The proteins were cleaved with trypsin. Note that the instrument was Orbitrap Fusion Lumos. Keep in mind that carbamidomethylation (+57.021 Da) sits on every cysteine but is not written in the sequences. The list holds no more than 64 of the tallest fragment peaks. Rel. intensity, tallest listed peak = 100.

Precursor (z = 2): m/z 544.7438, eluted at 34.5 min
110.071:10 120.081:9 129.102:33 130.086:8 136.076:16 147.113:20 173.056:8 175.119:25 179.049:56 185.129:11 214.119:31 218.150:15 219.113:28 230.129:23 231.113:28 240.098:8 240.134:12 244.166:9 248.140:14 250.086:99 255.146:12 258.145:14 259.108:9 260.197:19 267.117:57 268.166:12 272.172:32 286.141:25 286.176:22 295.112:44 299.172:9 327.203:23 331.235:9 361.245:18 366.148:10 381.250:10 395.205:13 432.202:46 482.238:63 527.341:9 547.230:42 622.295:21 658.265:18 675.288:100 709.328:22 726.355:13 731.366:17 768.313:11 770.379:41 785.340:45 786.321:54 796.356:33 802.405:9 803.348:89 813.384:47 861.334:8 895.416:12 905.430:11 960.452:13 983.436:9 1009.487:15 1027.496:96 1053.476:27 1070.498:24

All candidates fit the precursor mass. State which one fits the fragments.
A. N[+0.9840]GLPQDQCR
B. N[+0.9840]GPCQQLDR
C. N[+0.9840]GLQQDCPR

Answer: C (N[+0.9840]GLQQDCPR).

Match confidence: very strong, 98%
Ion assignments: 173.056 [b2]; 175.119 [y1]; 255.146 [y2-NH3]; 258.145 [a3]; 272.172 [y2]; 286.141 [b3]; 299.172 [int. GLQ]; 432.202 [y3]; 547.230 [y4]; 658.265 [y5-NH3]; 675.288 [y5]; 785.340 [y6-H2O]; 786.321 [y6-NH3]; 803.348 [y6]